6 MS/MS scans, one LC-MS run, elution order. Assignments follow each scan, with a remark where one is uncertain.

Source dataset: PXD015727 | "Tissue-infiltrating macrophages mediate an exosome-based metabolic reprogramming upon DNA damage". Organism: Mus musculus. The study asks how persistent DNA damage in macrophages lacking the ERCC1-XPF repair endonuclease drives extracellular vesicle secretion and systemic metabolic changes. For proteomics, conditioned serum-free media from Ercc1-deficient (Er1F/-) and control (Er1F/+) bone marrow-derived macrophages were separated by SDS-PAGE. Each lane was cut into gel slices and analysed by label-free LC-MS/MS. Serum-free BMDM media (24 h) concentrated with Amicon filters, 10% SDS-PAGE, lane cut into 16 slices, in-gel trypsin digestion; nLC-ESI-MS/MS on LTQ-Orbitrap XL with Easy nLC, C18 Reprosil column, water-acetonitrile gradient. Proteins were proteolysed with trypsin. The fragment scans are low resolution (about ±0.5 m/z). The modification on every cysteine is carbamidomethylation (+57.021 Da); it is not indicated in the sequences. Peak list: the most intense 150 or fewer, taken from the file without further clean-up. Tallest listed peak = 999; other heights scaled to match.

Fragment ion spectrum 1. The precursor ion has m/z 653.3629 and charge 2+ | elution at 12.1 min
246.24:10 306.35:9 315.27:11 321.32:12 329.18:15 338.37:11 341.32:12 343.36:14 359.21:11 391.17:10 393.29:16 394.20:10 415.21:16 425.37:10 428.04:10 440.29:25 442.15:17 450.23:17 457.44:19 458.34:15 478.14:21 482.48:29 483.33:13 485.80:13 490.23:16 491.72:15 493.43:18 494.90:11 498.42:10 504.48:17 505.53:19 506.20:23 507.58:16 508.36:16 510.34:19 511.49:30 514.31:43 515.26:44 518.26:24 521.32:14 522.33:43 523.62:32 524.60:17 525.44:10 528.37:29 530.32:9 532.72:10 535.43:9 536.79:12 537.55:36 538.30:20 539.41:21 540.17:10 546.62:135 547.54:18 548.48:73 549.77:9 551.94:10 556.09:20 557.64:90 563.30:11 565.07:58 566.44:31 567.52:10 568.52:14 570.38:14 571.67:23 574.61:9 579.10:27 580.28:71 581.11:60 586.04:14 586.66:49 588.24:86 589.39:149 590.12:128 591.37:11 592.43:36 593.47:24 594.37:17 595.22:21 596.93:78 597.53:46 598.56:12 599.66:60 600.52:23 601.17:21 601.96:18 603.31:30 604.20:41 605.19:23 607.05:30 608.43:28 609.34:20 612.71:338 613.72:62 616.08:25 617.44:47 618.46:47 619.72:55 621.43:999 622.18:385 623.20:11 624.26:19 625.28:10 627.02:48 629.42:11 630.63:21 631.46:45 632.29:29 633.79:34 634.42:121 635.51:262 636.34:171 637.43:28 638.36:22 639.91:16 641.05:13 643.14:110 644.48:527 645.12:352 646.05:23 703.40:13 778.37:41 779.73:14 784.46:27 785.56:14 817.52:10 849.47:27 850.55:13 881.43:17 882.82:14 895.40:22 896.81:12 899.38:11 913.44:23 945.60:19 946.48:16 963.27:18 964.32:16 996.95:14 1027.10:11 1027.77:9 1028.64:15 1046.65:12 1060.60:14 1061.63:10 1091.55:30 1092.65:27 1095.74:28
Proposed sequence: ITGANAKKEM(ox)VK (prob. 99%)
Calculated monoisotopic mass: 1304.7122 Da; Backbone bonds with an ion: 5 of 11
Peak labels:
* 440.29 = b5-17
* 522.33 = y4
* 528.37 = b6
* 546.62 = y10^2
* 644.48 = parent-18^2
* 778.37 = y6
* 784.46 = b8
* 785.56 = b8 isotope
* 849.47 = y7
* 850.55 = y7 isotope
* 895.40 = b9-18
* 913.44 = b9
* 1091.55 = y10

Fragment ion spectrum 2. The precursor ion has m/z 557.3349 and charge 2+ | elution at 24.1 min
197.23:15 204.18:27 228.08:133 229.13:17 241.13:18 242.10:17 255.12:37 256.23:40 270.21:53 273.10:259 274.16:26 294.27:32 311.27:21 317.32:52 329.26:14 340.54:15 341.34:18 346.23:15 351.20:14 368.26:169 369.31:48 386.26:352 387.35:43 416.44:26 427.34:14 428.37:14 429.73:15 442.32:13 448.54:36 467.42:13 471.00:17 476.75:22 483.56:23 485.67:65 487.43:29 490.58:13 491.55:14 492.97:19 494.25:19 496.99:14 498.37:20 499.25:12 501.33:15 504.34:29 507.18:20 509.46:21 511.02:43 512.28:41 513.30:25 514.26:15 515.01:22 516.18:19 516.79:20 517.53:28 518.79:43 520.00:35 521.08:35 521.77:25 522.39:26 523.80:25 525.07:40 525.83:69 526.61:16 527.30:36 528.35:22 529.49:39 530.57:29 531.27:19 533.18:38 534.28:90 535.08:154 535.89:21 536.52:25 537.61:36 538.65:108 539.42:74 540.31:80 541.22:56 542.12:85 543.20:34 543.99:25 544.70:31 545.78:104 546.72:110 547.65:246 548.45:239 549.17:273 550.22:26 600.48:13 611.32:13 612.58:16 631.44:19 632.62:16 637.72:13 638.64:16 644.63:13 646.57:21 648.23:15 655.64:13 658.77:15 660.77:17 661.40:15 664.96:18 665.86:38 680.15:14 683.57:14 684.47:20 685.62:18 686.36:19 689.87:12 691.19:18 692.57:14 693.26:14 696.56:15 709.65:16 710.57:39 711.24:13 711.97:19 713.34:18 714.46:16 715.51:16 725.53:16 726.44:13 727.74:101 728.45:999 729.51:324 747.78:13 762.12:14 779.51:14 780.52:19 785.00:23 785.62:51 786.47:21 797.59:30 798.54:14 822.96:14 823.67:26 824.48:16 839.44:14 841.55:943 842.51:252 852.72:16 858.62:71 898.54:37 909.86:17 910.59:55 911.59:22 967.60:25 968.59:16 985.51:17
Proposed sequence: NISAIIQGIGK (prob. 75%)
Peak labels:
* 204.18 = y2
* 228.08 = b2
* 317.32 = y3
* 368.26 = b4-18
* 386.26 = b4
* 387.35 = b4 isotope
* 549.17 = parent-17^2
* 728.45 = y7
* 729.51 = y7 isotope
* 797.59 = b8
* 798.54 = b8 isotope
* 910.59 = b9
* 911.59 = b9 isotope
* 967.60 = b10
* 968.59 = b10 isotope

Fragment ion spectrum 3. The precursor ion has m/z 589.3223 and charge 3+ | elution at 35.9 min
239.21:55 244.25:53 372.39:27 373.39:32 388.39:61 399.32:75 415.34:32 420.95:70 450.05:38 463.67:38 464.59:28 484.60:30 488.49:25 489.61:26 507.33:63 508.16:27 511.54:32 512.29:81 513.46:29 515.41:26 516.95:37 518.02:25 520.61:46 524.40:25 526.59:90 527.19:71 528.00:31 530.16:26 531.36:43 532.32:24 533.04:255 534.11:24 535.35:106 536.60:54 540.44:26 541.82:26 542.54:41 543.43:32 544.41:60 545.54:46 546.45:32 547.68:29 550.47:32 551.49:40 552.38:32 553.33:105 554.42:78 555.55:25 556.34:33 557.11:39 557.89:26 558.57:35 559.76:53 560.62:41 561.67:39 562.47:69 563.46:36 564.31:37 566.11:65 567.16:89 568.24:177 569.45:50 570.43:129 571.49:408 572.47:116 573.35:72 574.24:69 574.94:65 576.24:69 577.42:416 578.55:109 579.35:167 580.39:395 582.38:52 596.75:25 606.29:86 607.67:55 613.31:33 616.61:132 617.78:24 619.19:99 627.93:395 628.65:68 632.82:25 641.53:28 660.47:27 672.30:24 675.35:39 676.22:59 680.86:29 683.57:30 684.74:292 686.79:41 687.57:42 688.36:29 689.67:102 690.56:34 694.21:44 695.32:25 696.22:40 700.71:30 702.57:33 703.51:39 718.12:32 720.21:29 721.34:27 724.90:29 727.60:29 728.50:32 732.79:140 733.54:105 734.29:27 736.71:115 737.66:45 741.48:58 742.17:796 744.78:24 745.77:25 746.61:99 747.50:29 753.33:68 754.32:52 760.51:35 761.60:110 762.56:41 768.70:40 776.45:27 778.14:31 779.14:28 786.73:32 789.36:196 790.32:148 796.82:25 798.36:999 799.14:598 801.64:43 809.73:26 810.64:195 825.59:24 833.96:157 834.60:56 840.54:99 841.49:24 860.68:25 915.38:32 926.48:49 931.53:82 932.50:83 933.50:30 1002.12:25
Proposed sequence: VAIDLTNKASM(ox)AFLQK (prob. 99%)
Calculated monoisotopic mass: 1764.9444 Da; Backbone bonds with an ion: 12 of 15
Peak labels:
* 399.32 = b4
* 512.29 = b5
* 513.46 = b5 isotope
* 535.35 = y4
* 577.42 = y10^2
* 606.29 = y5
* 613.31 = b6
* 616.61 = b12^2
* 627.93 = y11^2
* 684.74 = y12^2
* 689.67 = b13^2
* 742.17 = y13^2
* 746.61 = b14^2
* 798.36 = y14^2
* 810.64 = b15^2
* 833.96 = y15^2
* 840.54 = y7
* 841.49 = y7 isotope

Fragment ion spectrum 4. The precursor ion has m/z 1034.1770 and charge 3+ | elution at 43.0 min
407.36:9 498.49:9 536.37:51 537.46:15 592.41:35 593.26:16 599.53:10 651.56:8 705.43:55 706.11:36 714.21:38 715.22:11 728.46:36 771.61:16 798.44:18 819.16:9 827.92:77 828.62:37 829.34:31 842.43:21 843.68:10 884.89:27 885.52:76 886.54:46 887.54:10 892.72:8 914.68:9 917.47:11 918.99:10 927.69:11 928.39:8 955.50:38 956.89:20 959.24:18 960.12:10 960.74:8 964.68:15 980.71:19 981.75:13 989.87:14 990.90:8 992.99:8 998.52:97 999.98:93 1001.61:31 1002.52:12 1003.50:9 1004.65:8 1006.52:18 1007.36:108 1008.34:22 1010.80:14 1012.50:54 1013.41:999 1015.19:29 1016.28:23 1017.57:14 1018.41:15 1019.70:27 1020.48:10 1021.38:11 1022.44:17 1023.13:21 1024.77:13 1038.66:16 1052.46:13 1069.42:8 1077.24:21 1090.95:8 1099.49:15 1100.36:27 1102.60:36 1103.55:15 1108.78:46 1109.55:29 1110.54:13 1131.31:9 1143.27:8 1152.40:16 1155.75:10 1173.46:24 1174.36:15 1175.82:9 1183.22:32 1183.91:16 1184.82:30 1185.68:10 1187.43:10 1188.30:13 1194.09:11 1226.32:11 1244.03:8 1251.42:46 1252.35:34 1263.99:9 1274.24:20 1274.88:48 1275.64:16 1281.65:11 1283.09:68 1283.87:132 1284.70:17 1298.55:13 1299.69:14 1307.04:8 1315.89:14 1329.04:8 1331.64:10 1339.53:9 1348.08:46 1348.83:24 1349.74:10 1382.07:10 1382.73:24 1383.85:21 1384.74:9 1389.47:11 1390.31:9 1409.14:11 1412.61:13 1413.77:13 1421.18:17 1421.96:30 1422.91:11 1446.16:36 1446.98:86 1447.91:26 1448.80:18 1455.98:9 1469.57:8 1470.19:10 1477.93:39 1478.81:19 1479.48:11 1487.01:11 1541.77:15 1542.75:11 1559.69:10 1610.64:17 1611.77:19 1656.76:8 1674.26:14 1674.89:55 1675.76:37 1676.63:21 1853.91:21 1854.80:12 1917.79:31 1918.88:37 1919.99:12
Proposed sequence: VREITENLM(ox)ATGDLDQDGKISFDEFIK (prob. 99%)
Calculated monoisotopic mass: 3099.5070 Da; Backbone bonds with an ion: 9 of 26
Peak labels:
* 536.37 = y4
* 537.46 = y4 isotope
* 592.41 = y10^2
* 728.46 = b6
* 827.92 = y14^2
* 842.43 = b7
* 998.52 = y8
* 999.98 = y18^2
* 1102.60 = b9
* 1103.55 = b9 isotope
* 1274.24 = b23-18^2
* 1283.09 = b23^2
* 1446.98 = b13
* 1447.91 = b13 isotope
* 1477.93 = b26^2
* 1674.89 = b15
* 1675.76 = b15 isotope

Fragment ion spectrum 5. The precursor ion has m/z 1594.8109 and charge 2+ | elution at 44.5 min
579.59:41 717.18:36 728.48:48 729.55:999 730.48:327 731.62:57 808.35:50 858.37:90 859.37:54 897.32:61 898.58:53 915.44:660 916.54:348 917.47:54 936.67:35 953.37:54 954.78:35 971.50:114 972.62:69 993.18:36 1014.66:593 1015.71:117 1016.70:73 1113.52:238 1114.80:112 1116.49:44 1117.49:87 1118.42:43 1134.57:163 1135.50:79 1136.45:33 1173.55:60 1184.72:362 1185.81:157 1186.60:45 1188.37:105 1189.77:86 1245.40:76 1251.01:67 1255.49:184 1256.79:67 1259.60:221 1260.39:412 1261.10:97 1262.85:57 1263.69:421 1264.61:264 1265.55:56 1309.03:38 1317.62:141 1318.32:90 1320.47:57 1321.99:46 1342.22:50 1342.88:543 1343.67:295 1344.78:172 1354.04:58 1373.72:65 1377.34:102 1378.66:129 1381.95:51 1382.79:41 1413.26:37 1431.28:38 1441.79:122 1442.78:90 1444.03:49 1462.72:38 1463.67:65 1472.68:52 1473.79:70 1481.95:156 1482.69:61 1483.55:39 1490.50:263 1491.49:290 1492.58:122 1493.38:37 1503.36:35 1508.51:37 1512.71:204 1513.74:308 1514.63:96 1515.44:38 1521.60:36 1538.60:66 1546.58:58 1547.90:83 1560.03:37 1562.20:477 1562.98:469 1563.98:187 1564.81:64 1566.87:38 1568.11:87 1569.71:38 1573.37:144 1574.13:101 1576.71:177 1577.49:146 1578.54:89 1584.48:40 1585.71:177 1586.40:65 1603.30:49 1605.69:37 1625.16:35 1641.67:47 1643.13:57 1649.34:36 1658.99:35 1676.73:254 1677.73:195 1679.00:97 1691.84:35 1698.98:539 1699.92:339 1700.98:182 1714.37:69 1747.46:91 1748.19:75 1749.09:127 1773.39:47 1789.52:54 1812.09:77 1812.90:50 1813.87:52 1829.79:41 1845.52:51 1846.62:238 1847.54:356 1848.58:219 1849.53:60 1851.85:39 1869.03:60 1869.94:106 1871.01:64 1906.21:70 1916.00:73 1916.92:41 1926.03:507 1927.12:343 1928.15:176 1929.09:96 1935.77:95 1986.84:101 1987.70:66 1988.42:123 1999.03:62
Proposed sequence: ILTVEDHYYEGGIGEAVSAAVVGEPGVTVTR (prob. 99%)
Calculated monoisotopic mass: 3187.6037 Da; Backbone bonds with an ion: 20 of 30
Peak labels:
* 729.55 = y7
* 730.48 = y7 isotope
* 808.35 = b7
* 858.37 = y8
* 859.37 = y8 isotope
* 898.58 = y9-17
* 915.44 = y9
* 916.54 = y9 isotope
* 953.37 = b8-18
* 971.50 = b8
* 972.62 = b8 isotope
* 1014.66 = y10
* 1015.71 = y10 isotope
* 1113.52 = y11
* 1116.49 = b9-18
* 1134.57 = b9
* 1135.50 = b9 isotope
* 1184.72 = y12
* 1185.81 = y12 isotope
* 1255.49 = y13
* 1259.60 = y25^2
* 1263.69 = b10
* 1264.61 = b10 isotope
* 1342.88 = y14
* 1441.79 = y15
* 1442.78 = y15 isotope
* 1462.72 = a13
* 1481.95 = y29^2
* 1490.50 = b13
* 1491.49 = b13 isotope
* 1512.71 = y16
* 1547.90 = b14
* 1585.71 = parent-18^2
* 1676.73 = b15
* 1677.73 = b15 isotope
* 1698.98 = y18
* 1699.92 = y18 isotope
* 1812.09 = y19
* 1812.90 = y19 isotope
* 1869.03 = y20
* 1916.00 = b18-18
* 1916.92 = b18-18 isotope
* 1926.03 = y21
* 1927.12 = y21 isotope
* 1986.84 = b19-18
* 1987.70 = b19-18 isotope

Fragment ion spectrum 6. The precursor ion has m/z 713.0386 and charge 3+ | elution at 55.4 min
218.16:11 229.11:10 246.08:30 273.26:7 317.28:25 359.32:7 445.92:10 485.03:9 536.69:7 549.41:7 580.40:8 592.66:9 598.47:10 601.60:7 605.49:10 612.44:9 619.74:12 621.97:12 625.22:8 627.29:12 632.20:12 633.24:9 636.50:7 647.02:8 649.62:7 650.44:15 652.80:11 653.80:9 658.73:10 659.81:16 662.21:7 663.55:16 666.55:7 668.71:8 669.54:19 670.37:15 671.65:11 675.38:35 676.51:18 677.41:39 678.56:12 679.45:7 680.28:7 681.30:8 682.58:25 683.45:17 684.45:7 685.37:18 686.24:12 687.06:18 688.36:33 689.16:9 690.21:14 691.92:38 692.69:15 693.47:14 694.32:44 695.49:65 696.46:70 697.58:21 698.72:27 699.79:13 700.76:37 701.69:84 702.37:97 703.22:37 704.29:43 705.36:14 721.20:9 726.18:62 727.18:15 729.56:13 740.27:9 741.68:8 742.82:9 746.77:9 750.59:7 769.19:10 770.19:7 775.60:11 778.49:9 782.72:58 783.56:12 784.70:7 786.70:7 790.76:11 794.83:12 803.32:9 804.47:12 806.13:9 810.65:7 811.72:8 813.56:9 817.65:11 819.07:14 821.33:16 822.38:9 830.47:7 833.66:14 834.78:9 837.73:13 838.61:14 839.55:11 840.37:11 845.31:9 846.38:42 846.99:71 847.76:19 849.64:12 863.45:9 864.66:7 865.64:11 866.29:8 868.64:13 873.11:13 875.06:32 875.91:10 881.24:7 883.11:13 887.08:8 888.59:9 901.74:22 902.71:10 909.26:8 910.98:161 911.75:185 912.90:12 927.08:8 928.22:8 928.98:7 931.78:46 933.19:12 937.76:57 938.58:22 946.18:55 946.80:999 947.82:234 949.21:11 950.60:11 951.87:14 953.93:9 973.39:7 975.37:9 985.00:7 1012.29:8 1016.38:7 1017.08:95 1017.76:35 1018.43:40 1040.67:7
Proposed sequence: NMAEQIIQEIYSQVQSKK (prob. 90%)
Calculated monoisotopic mass: 2136.0885 Da; Backbone bonds with an ion: 5 of 17
Peak labels:
* 246.08 = b2
* 317.28 = b3
* 701.69 = b12-18^2
* 726.18 = y12^2
* 782.72 = y13^2
* 846.38 = y14^2
* 910.98 = y15^2
* 946.80 = y16^2